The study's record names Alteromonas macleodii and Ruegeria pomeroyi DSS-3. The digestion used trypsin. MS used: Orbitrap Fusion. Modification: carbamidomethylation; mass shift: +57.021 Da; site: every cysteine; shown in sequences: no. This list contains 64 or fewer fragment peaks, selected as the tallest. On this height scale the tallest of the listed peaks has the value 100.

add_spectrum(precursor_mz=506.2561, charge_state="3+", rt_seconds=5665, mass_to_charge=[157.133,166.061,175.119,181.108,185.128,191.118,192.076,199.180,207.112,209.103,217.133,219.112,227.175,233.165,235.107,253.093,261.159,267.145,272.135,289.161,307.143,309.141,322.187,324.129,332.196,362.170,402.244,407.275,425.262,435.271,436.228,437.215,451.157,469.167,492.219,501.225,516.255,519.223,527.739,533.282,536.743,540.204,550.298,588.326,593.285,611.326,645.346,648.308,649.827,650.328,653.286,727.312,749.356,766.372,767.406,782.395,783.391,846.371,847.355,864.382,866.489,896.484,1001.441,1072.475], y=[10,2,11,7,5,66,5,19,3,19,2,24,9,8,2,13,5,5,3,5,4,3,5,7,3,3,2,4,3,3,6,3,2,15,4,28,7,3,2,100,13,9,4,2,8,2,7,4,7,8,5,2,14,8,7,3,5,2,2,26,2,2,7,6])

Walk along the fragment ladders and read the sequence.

The uncharged mass of the precursor at m/z 506.2561 (3+) is 1515.746 Da.

For the y series, read from the C-terminus and start from water plus a proton (19.018):
y1 175.119: +156.101 = R
y2 289.161: +114.042 = N
y3 436.228: +147.067 = F
y4 533.282: +97.054 = P
y5 648.308: +115.026 = D
y6 749.356: +101.048 = T
y7 864.382: +115.026 = D
y8 1001.441: +137.059 = H
y9 1072.475: +71.034 = A
The gap from the last y ion to the whole peptide (MH+) is 444.28, which corresponds to a gap, not read here

With a proton (1.007) as the starting point, the b ladder from the N-terminus reads:
b2 219.112: +218.105 = possibly A + F
b3 332.196: +113.084 = L/I

The complement of y 1072.475 lies 113.09 from b 332.196: L/I

What the steps support is {218.105}LLAHDTDPFNR; they leave the rest open. Leu and Ile weigh the same, so both are written L.

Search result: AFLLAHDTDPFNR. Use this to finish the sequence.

Gap 218.105 -> AF (218.106)
Whole peptide: calculated 1515.747 Da, measured 1515.746.

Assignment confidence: 99%
Interpreted peaks:
- 157.133: internal LA-CO
- 175.119: y1
- 185.128: internal LA
- 191.118: a2
- 199.180: internal LL-CO
- 219.112: b2
- 227.175: internal LL
- 233.165: internal FL-CO
- 253.093: internal HD
- 261.159: internal FL
- 267.145: y4^2+
- 272.135: y2-NH3
- 289.161: y2
- 322.187: internal LAH
- 324.129: internal AHD
- 332.196: b3
- 435.271: internal LLAH
- 436.228: y3
- 437.215: internal LAHD
- 469.167: internal HDTD
- 492.219: y8-H2O^2+
- 501.225: y8^2+
- 516.255: y4-NH3
- 527.739: y9-H2O^2+
- 533.282: y4
- 536.743: y9^2+
- 593.285: y10^2+
- 648.308: y5
- 649.827: y11^2+
- 650.328: y11^2+ isotope
- 749.356: y6
- 846.371: y7-H2O
- 847.355: y7-NH3
- 864.382: y7
- 1001.441: y8
- 1072.475: y9
Likely interfering peptide: AHFQGDAFGWNLR [z=3] - b2 209.103, y3 402.244, y4 588.326, y5 645.346, b7 727.312